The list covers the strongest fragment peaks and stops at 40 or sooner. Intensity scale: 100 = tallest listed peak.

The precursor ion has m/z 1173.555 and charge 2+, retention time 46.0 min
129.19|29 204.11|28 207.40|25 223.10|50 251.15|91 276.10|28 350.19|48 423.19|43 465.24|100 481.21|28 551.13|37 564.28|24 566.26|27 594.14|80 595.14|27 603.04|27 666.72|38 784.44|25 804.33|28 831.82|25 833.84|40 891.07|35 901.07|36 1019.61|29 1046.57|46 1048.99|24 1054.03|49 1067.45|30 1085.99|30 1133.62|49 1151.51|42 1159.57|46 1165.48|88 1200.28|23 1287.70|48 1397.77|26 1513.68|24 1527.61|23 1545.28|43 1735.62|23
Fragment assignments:
276.10  y2
423.19  y3
551.13  y4
1527.61  y12
251.15  b2
350.19  b3
465.24  b4
1046.57  b9
1159.57  b10
1287.70  b11
129.19  y1-H2O
1397.77  b12-H2O
223.10  a2
566.26  a5
594.14  b5 or y9^2
1165.48  prec-NH3^2
Assignment: HLVDEPQNLIKQNC(triox)DQFEK (confidence 85%)
Modifications: trioxidation on C14; Chemical formula: C99H156N28O36S; Backbone bonds with an ion: 10 of 18; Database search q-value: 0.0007; Source protein: Albumin (ALB, P02769); Taxon: Bos taurus

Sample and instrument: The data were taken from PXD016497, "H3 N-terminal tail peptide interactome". The sample analysed here came from Xenopus laevis. The sample: material: egg extract; extract: biotinylated H3.3 N-terminal tail peptide pull-down, streptavidin beads. Digestion of the proteins employed trypsin. Setup: Orbitrap Fusion, HCD. Fragment m/z values are accurate only to about 0.5.